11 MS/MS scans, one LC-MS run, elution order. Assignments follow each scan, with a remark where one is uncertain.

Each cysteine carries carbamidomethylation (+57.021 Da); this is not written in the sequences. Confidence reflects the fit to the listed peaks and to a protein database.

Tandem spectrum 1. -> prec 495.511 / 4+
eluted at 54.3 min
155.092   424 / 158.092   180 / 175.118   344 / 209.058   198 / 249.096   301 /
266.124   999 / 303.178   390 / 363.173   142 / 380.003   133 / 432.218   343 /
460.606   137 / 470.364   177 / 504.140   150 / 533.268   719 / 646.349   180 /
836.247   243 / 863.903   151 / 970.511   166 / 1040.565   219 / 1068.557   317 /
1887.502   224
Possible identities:
1. HQPPFTSRPWVLTEAGR: high
Chemical formula: C90H135N27O24; Bond coverage: 7 of 16; Protein: Pressure-regulated protein (NITMOv2_1000, A0A0K2GA32); Stretches of unproven order: H1-Q2, P4-V11, A15-G16
Annotation: 158.092 (y1-NH3); 175.118 (y1); 249.096 (b2-NH3); 266.124 (b2); 303.178 (y3); 363.173 (b3); 432.218 (y4); 533.268 (y5); 646.349 (y6)

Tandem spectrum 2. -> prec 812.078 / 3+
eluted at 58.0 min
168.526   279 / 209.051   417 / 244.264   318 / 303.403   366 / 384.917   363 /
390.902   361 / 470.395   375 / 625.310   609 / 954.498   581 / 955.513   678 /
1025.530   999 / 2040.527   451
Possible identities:
1. VM[+15.9949]IHQPLGGFQGQATEIDIHAR: low
Annotation: 625.310 (b5); 954.498 (y8); 1025.530 (y9)

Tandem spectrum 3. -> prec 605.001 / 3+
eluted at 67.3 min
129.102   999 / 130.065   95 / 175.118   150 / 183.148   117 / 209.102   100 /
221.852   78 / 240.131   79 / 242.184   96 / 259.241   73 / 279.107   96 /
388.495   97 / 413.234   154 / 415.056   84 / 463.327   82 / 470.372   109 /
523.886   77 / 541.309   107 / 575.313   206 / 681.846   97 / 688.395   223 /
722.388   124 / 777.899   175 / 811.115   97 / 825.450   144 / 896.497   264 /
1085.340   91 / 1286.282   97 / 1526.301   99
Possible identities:
1. LKQFSEAIAHLTEAVR: high
Chemical formula: C81H133N23O24; Bond coverage: 7 of 15; Protein: Uncharacterized protein (NITMOv2_3773, A0A0K2GH35); Stretches of unproven order: L1-K2, F4-I8, T12-V15
Annotation: 175.118 (y1); 242.184 (b2); 413.234 (y7^2); 575.313 (y5); 688.395 (y6); 722.388 (y13^2); 777.899 (y14-NH3^2); 825.450 (y7); 896.497 (y8)

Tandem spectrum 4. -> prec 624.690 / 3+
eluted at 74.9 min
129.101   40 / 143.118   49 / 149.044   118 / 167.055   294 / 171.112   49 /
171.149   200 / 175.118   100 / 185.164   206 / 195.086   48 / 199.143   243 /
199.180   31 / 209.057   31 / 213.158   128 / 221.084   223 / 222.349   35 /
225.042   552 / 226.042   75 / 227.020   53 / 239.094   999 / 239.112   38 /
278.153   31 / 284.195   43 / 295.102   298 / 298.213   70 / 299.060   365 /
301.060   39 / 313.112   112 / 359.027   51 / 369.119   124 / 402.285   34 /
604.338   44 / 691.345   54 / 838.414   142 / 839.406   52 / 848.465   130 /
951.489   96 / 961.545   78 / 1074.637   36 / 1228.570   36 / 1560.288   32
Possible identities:
1. IVAVVNSDLIMLSDVKR: high
Chemical formula: C82H146N22O25S; Bond coverage: 8 of 16; Protein: Putative Peptidylprolyl isomerase (NITMOv2_4629, A0A0K2GJ80); Stretches of unproven order: I1-V2, V4-D8, M11-L12, S13-D14, V15-K16
Annotation: 175.118 (y1); 185.164 (a2); 213.158 (b2); 284.195 (b3); 402.285 (y3); 604.338 (y5); 848.465 (y7); 961.545 (y8); 1074.637 (y9)

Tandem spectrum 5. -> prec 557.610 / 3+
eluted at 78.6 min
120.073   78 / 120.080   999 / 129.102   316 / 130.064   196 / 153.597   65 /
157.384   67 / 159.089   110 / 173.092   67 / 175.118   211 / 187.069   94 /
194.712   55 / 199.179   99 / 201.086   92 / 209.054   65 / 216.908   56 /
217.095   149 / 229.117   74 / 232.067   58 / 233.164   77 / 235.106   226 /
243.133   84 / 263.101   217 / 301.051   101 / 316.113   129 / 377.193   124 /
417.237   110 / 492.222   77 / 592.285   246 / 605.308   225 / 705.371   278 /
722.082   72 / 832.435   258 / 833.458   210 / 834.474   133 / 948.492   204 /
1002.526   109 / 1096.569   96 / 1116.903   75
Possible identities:
1. FDAELFDKLCSGIR: high
Chemical formula: C74H115N19O23S; Bond coverage: 6 of 13; Protein: Putative Proline iminopeptidase (NITMOv2_3217, A0A0K2GFI6); Stretches of unproven order: F1-D2, A3-F6, C10-I13
Annotation: 120.080 (F immonium); 173.092 (int. AE-CO); 175.118 (y1); 187.069 (int. DA); 201.086 (int. AE); 235.106 (a2); 243.133 (int. EL); 263.101 (b2); 316.113 (int. DAE); 417.237 (y7^2); 592.285 (y5); 705.371 (y6); 833.458 (y7); 948.492 (y8)
Probable second peptide in the scan: LGINLLDAMR, charge 2, m/z 558.31; its peaks: 377.193 (y3); 492.222 (y4); 605.308 (y5); 832.435 (y7)

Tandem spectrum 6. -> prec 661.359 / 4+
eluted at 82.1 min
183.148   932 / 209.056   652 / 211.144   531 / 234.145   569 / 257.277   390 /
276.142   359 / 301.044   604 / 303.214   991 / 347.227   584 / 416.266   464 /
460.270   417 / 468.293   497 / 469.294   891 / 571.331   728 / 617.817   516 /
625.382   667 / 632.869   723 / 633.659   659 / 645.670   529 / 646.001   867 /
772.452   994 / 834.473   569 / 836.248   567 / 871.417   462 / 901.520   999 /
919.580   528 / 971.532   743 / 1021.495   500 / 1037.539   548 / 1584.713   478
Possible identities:
1. RQSAKPIEQLLTEGQELM[+15.9949]VQISK: low
Annotation: 234.145 (y2); 347.227 (y3); 571.331 (b5); 632.869 (b11^2); 834.473 (y7)

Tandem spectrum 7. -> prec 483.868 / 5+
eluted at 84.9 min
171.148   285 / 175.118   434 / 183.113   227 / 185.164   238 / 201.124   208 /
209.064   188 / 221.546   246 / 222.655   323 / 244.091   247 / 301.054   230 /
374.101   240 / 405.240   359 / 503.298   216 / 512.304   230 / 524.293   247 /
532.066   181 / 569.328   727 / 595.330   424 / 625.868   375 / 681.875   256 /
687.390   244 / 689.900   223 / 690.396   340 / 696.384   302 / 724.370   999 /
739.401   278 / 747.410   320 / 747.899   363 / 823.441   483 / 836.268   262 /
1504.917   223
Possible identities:
1. AARPAGAEVVDQLNTLIHDIRR: very high
Chemical formula: C103H175N35O32; Bond coverage: 13 of 21; Protein: histidine kinase (NITMOv2_0515, A0A0K2G7L0); Stretches of unproven order: A1-G6, T15-L16, H18-D19, I20-R21
Annotation: 175.118 (y1); 222.655 (y3^2); 244.091 (int. DQ); 405.240 (y6^2); 503.298 (y8-H2O^2); 512.304 (y8^2); 524.293 (b6); 569.328 (y9^2); 595.330 (b7); 625.868 (y10^2); 689.900 (y11^2); 690.396 (y11^2 M+1); 696.384 (y5); 724.370 (b8); 747.410 (y12^2); 823.441 (b9)

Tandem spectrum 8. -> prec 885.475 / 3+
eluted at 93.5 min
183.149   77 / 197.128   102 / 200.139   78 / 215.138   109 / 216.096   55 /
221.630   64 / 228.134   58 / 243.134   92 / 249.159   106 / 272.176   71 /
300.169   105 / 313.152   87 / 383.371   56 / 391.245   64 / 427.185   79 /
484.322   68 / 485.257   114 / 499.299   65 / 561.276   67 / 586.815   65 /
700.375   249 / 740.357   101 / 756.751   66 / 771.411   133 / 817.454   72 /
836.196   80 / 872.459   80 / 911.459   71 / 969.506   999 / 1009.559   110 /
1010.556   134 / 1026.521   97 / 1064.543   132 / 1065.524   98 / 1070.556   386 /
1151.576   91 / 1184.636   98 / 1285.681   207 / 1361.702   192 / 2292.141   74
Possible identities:
1. ELLKEPIADYLWLTPTAGSGPVQR: high
Chemical formula: C122H192N30O36; Bond coverage: 9 of 23; Protein: Haem-binding uptake Tiki superfamily ChaN domain-containing protein (NITMOv2_0262, A0A0K2G6V1); Stretches of unproven order: E1-L2, L3-D9, L11-L13, G18-G20, P21-R24
Annotation: 197.128 (int. PV); 200.139 (int. VQ-CO); 215.138 (a2); 216.096 (int. AGS); 228.134 (int. VQ); 243.134 (b2); 272.176 (int. LW-CO); 300.169 (int. LW); 485.257 (y10^2); 499.299 (y4); 586.815 (b10^2); 700.375 (y7); 771.411 (y8); 872.459 (y9); 969.506 (y10); 1009.559 (b9); 1010.556 (b9 M+1); 1070.556 (y11)

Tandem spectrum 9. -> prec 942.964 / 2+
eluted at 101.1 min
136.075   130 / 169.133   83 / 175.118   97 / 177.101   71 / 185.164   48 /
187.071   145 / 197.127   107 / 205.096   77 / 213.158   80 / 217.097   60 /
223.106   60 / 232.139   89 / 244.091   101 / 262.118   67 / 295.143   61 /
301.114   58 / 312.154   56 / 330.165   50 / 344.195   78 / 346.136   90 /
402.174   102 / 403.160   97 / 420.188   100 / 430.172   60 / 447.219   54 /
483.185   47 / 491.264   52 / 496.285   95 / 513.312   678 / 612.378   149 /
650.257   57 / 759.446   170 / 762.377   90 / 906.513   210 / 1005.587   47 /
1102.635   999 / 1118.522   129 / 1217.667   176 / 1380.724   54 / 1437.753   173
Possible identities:
1. GGEGFGYDPVFFVPALGR: very high
Chemical formula: C90H125N21O24; Bond coverage: 13 of 17; Protein: dITP/XTP pyrophosphatase (NITMOv2_2362, A0A0K2GDU1); Stretches of unproven order: G1-E3, P14-L16
Annotation: 136.075 (Y immonium); 169.133 (int. PV-CO); 175.118 (y1); 177.101 (int. GF-CO); 187.071 (int. GE); 197.127 (int. PV); 205.096 (int. GF); 232.139 (y2); 244.091 (b3); 262.118 (int. GFG); 295.143 (int. FF); 301.114 (b4); 312.154 (int. DPV); 344.195 (int. PVF); 430.172 (b5-H2O); 483.185 (int. FGYD); 491.264 (int. PVFF); 496.285 (y5-NH3); 513.312 (y5); 612.378 (y6); 650.257 (b7-H2O); 759.446 (y7); 906.513 (y8); 1005.587 (y9); 1102.635 (y10); 1217.667 (y11); 1380.724 (y12); 1437.753 (y13)

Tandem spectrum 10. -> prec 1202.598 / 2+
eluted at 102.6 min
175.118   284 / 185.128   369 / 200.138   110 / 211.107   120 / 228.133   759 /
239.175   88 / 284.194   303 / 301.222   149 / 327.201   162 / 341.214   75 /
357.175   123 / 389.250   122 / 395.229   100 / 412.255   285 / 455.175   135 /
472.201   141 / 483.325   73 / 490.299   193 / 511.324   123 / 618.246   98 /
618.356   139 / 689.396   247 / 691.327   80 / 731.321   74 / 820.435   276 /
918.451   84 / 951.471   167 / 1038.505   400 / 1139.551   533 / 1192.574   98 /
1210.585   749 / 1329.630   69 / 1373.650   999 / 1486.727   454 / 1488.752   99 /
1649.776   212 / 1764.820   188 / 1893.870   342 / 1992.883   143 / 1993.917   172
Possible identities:
1. AIVQVEDYLYATSMMAQTTLR: very high
Chemical formula: C105H170N26O34S2; Bond coverage: 18 of 20; Protein: Protein QmcA (NITMOv2_0375, A0A0K2G754); Stretches of unproven order: A1-I2, T19-L20
Annotation: 175.118 (y1); 185.128 (b2); 200.138 (int. VQ-CO); 228.133 (int. VQ); 284.194 (b3); 327.201 (int. VQV); 341.214 (int. IVQ); 357.175 (int. QVE); 389.250 (y3); 395.229 (b4-NH3); 412.255 (b4); 472.201 (int. QVED); 483.325 (a5); 490.299 (y4); 511.324 (b5); 618.356 (y5); 689.396 (y6); 820.435 (y7); 918.451 (b8); 951.471 (y8); 1038.505 (y9); 1139.551 (y10); 1192.574 (y11-H2O); 1210.585 (y11); 1373.650 (y12); 1486.727 (y13); 1649.776 (y14); 1764.820 (y15); 1893.870 (y16)

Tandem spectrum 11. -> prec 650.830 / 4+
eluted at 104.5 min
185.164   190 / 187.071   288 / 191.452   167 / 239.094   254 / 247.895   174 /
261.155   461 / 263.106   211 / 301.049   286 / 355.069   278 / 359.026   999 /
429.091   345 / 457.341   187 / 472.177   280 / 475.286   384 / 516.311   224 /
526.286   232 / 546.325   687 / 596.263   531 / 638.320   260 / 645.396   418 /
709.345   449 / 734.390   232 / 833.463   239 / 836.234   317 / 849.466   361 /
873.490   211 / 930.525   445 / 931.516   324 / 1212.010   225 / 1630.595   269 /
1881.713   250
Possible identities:
1. AAHAGMGITGEEFDALVGDLVATLNK: high
Chemical formula: C113H182N30O38S; Bond coverage: 8 of 25; Protein: Hemoglobin-like protein HbN (Modular protein) (Modular protein) (NITMOv2_4131, A0A0K2GHS1); Stretches of unproven order: A1-G7, T9-V17, D19-L20, T23-L24, N25-K26
Annotation: 261.155 (y2); 475.286 (y4); 546.325 (y5); 596.263 (b7); 645.396 (y6); 709.345 (b8); 873.490 (y8); 930.525 (y9)

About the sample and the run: Sample: Nitrospira moscoviensis. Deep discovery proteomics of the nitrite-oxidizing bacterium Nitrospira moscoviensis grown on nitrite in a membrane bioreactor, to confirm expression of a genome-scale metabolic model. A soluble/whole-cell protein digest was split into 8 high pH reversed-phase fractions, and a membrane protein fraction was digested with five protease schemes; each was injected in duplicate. Sample details: run type: fraction series; strain: M-1; genome: NZ_CP011801.1; material: cells; medium: NOB mineral salts medium with nitrite; setting: membrane bioreactor, steady state; extract: soluble protein fraction, high pH reversed-phase fractionated; fraction: high pH fraction 7. The digestion used trypsin. The data come from Q Exactive.